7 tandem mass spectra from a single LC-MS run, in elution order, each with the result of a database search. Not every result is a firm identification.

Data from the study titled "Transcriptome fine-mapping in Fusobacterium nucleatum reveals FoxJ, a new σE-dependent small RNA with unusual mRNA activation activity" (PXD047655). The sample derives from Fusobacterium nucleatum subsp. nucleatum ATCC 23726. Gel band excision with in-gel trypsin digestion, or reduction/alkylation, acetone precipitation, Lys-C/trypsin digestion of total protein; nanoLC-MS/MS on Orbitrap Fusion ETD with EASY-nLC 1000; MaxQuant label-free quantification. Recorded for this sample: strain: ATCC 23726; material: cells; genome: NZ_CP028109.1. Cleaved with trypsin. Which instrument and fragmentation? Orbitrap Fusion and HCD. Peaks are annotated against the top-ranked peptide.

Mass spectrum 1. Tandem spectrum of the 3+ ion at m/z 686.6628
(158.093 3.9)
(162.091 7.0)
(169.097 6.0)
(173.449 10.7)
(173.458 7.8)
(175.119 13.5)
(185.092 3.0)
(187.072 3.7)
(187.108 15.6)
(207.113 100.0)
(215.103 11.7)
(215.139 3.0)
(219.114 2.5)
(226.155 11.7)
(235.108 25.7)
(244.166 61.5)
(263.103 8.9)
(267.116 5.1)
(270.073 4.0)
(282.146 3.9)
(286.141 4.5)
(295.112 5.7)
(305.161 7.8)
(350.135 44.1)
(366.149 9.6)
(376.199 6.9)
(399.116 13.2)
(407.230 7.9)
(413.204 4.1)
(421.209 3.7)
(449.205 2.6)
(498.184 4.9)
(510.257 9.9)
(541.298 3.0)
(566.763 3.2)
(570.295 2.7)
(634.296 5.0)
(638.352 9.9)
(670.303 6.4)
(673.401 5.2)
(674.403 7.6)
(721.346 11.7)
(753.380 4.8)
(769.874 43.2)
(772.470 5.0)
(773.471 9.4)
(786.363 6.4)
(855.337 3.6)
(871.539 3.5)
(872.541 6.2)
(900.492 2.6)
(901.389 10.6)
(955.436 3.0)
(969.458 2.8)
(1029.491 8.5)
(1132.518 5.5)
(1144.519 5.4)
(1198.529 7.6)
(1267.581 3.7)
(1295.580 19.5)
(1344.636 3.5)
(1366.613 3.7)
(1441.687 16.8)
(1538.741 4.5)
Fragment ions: 169.097 (internal AP) | 185.092 (internal PS) | 187.108 (internal DV-CO) | 207.113 (a(2)) | 215.103 (internal DV) | 226.155 (y(2)-H2O) | 235.108 (b(2)) | 244.166 (y(2)) | 263.103 (internal FD) | 282.146 (internal PPS) | 286.141 (internal DVA) | 350.135 (b(3)) | 407.230 (y(3)) | 413.204 (internal PSID) | 421.209 (a(4)) | 449.205 (b(4)) | 510.257 (internal PPSID) | 541.298 (internal PSIDK) | 570.295 (y(4)) | 638.352 (internal PPSIDK) | 721.346 (y(12)^2) | 769.874 (y(13)^2) | 786.363 (y(6)) | 901.389 (y(7)) | 1029.491 (b(10)) | 1144.519 (y(9)) | 1344.636 (y(11)) | 1441.687 (y(12)) | 1538.741 (y(13))
Plausible peptides:
- SFDVAPPSIDKN[Deamidated]SEYYPK (secure)
Error: +1.8 ppm; Taxon: Fusobacterium nucleatum

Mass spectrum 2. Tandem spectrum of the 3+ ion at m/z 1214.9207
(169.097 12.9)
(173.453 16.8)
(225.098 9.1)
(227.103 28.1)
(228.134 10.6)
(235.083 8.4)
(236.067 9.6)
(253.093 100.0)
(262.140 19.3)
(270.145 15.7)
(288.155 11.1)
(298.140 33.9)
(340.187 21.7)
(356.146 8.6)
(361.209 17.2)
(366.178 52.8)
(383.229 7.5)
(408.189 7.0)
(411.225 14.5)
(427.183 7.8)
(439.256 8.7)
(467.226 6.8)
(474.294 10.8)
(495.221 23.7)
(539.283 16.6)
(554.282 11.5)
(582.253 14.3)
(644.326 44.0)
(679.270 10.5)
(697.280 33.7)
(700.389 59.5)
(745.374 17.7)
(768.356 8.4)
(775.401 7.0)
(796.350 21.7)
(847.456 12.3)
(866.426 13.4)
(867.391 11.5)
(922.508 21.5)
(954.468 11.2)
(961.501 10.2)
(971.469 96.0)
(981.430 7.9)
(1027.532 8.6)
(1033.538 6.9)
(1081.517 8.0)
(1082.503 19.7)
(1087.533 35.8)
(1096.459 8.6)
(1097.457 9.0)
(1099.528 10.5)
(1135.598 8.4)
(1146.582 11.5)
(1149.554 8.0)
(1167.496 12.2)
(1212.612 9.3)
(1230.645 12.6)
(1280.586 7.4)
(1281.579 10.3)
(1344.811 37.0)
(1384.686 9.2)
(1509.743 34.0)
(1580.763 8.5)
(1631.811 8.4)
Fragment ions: 270.145 (b(3)-H2O) | 288.155 (b(3)) | 298.140 (internal PAE) | 356.146 (internal PEE) | 411.225 (internal PAEI) | 427.183 (internal PEEA) | 539.283 (internal PAEIQ) | 644.326 (y(6)) | 745.374 (y(7)) | 775.401 (b(8)-H2O) | 971.469 (y(9)) | 1081.517 (y(10)-H2O) | 1082.503 (y(10)-NH3) | 1099.528 (y(10)) | 1212.612 (y(11)) | 1509.743 (y(14))
Plausible peptides:
- STVYLGTAEAAAEQQVEQNAAPAEIQPETPEEAAK as its M+1 isotope (uncertain)

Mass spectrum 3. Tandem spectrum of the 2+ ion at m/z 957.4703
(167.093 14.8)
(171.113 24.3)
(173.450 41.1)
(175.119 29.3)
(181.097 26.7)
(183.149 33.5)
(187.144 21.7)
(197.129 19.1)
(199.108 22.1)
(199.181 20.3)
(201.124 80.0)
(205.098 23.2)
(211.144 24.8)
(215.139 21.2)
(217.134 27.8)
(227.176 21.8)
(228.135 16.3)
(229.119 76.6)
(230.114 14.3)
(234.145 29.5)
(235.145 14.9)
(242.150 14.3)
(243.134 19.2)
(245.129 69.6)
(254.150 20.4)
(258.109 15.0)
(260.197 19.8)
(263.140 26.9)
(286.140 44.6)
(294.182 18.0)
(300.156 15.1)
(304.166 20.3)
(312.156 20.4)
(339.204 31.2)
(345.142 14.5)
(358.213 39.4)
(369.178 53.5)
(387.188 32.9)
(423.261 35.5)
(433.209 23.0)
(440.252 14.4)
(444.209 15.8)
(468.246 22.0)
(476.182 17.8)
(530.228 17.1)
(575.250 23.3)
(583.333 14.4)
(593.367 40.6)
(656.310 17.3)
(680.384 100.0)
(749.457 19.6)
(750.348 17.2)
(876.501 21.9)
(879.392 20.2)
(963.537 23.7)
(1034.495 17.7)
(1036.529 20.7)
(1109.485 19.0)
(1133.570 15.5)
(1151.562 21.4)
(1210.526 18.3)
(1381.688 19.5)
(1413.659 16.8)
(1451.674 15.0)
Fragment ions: 201.124 (a(2)) | 229.119 (b(2)) | 260.197 (y(2)) | 286.140 (b(3)) | 369.178 (b(4)-H2O) | 387.188 (b(4)) | 423.261 (y(3)) | 593.367 (y(5)) | 749.457 (y(7)) | 1036.529 (y(10)) | 1151.562 (y(11)) | 1413.659 (y(13))
Plausible peptides:
- DLGTIDFN[Deamidated]GDDGVGIYLK as its M+1 isotope (probable)
Taxon: Fusobacterium nucleatum

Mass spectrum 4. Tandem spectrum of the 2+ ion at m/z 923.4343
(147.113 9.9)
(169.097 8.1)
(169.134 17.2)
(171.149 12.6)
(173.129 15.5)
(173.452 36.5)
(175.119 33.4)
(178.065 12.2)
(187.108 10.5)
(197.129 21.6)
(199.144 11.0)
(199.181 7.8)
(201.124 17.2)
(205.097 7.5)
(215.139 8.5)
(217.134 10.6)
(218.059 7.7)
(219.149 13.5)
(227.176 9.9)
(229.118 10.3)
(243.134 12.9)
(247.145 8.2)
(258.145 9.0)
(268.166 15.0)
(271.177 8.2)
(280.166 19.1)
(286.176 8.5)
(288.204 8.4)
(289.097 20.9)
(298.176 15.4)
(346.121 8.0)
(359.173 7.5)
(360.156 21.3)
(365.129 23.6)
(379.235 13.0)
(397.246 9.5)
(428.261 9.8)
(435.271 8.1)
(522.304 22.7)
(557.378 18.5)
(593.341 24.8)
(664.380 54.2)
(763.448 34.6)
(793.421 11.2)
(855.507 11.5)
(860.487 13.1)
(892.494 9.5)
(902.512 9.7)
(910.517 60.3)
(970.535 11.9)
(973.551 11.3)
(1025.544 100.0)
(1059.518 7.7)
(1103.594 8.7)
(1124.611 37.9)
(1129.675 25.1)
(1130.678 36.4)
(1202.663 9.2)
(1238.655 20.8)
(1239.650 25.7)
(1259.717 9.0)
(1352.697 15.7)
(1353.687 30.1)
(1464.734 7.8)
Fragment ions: 175.119 (y(1)) | 205.097 (b(2)) | 218.059 (internal GC[Carbamidomethyl]) | 219.149 (internal FV-CO) | 247.145 (internal FV) | 271.177 (y(2)-NH3) | 288.204 (y(2)) | 289.097 (internal C[Carbamidomethyl]Q) | 346.121 (internal GC[Carbamidomethyl]Q) | 365.129 (b(3)) | 435.271 (y(3)) | 522.304 (y(4)) | 593.341 (y(5)) | 664.380 (y(6)) | 763.448 (y(7)) | 910.517 (y(8)) | 1025.544 (y(9)) | 1124.611 (y(10)) | 1238.655 (y(11)) | 1239.650 (y(11) isotope) | 1353.687 (y(12))
Plausible peptides:
- FGC[Carbamidomethyl]QN[Deamidated]NVDFVAASFIR (uncertain)
- FGC[Carbamidomethyl]QNN[Deamidated]VDFVAASFIR (outside chance)
- FGC[Carbamidomethyl]Q[Deamidated]NNVDFVAASFIR (outside chance)
Taxon: Fusobacterium nucleatum

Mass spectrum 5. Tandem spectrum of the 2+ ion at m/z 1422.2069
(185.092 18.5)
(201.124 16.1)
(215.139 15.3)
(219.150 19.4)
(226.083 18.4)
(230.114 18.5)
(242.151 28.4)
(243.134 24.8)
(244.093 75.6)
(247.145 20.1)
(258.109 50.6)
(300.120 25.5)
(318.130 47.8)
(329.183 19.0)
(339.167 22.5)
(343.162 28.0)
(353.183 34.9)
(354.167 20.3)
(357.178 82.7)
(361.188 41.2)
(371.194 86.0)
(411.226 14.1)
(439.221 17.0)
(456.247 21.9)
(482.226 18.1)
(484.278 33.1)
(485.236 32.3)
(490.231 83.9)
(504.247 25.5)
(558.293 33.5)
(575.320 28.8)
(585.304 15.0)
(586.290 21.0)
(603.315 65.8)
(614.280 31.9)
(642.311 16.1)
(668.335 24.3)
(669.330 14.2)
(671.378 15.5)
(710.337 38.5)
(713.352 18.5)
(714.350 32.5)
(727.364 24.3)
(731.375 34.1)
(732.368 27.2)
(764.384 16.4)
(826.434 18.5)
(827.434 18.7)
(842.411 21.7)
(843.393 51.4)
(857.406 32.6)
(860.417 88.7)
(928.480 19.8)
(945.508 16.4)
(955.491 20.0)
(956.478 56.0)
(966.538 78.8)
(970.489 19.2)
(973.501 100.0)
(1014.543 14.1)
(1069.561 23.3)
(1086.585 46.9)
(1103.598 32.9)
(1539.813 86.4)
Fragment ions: 215.139 (a(2)) | 243.134 (b(2)) | 354.167 (b(3)-H2O) | 558.293 (y(5)) | 842.411 (b(7)) | 857.406 (y(8)-H2O)
Plausible peptides:
- EIEIEDLAKRYGFFLGSTTN[Deamidated]PAENK (outside chance)
- EIEIEDLAKRYGFFLGSTTNPAEN[Deamidated]K (outside chance)
- EIEIEDLAKRYGFFLGSTTNPAENK as its M+1 isotope (outside chance)

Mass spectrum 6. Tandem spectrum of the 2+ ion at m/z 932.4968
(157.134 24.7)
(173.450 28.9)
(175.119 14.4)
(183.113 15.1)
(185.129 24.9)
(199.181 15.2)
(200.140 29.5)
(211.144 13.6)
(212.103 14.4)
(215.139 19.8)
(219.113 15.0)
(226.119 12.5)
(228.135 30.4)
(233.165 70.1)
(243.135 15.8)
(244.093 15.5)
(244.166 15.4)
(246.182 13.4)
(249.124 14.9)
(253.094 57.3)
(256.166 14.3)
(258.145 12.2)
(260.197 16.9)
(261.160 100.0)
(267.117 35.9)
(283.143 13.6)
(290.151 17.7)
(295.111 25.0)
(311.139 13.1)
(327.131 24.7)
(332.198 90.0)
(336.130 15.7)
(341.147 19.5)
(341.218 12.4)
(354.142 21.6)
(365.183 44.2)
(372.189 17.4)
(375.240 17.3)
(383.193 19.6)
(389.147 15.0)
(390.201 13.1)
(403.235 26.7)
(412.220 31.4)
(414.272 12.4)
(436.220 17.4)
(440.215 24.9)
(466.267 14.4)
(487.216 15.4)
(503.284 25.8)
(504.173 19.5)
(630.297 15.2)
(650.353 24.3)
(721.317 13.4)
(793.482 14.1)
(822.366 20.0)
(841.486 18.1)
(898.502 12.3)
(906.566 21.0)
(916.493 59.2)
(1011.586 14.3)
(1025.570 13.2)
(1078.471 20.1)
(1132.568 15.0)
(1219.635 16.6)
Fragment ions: 233.165 (a(2)) | 256.166 (internal AAI) | 261.160 (b(2)) | 290.151 (internal FAA) | 332.198 (b(3)) | 341.218 (internal LNL) | 372.189 (y(3)-H2O) | 375.240 (a(4)) | 390.201 (y(3)) | 403.235 (b(4)) | 503.284 (y(4)) | 650.353 (y(5)) | 1219.635 (y(10))
Plausible peptides:
- LFAAIENN[Deamidated]LNLFLENK (outside chance)
- LFAAIEN[Deamidated]NLNLFLENK (outside chance)
- LFAAIENNLN[Deamidated]LFLENK (outside chance)

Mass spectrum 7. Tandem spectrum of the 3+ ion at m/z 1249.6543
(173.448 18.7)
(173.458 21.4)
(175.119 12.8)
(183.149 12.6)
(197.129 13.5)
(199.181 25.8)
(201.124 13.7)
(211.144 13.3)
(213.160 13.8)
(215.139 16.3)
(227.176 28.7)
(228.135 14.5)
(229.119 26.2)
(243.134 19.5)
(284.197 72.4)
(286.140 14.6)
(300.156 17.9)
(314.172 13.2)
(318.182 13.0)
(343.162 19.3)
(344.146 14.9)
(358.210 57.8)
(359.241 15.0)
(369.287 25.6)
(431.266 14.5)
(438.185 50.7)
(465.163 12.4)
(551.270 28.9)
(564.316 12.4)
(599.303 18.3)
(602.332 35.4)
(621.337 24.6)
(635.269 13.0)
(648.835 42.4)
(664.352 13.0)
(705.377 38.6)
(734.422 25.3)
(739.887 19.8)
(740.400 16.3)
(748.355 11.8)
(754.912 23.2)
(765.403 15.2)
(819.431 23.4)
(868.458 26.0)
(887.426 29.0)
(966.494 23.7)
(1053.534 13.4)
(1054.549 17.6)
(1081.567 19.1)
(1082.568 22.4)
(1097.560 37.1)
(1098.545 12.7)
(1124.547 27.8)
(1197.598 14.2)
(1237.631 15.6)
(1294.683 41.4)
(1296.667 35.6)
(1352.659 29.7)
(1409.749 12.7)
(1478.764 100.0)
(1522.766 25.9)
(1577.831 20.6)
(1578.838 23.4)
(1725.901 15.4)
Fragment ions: none
Plausible peptides: no reliable match